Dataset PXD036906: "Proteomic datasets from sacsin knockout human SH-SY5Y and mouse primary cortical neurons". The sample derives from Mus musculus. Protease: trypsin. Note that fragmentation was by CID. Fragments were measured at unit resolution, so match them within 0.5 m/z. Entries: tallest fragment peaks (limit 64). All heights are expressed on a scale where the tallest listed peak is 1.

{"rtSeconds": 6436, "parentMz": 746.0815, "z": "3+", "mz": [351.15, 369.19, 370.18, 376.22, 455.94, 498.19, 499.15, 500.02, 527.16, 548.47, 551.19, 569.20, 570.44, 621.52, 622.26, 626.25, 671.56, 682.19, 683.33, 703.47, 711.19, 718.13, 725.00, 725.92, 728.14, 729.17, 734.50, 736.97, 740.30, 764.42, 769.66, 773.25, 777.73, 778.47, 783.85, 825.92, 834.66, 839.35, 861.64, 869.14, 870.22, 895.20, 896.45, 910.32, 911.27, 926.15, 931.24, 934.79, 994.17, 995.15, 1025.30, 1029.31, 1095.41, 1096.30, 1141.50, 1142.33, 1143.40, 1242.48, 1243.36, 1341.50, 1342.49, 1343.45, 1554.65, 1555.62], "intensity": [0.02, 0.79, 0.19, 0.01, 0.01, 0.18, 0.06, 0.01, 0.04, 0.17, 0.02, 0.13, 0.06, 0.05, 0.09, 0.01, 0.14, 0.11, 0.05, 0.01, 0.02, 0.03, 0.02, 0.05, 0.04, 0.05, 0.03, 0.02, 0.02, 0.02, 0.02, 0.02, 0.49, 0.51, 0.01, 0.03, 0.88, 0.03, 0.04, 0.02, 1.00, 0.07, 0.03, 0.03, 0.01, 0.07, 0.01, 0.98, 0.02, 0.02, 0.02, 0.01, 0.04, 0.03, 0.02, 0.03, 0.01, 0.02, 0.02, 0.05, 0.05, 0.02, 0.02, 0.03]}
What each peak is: {"y3-H2O": 351.15, "y3": 369.19, "y3 isotope": 370.18, "y4": 498.19, "y4 isotope": 499.15, "b8 2+": 548.47, "y5-H2O": 551.19, "y5": 569.20, "b9 2+": 622.26, "b10 2+": 671.56, "y6": 682.19, "y6 isotope": 683.33, "b11 2+": 728.14, "b12 2+": 777.73, "b13 2+": 834.66, "b5": 839.35, "b14 2+": 870.22, "y8": 895.20, "b6": 910.32, "b6 isotope": 911.27, "b15 2+": 934.79, "b8": 1095.41, "b8 isotope": 1096.30, "y10": 1141.50, "b9": 1242.48, "b10": 1341.50, "b12": 1554.65}
Possible sequences:
1. [TMT6plex]-YGYLLANAFVNVLAEPPR | confident
Mods: a TMT 6/10/11-plex tag on the N-terminus | Elemental formula: C103[13C]4H163N24[15N]O27 | Intensity explained: 79% | Bond coverage: 10 of 17 | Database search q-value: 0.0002 | Protein match: Neuronal cell adhesion molecule (Nrcam, Q810U4) | Residues: 432-449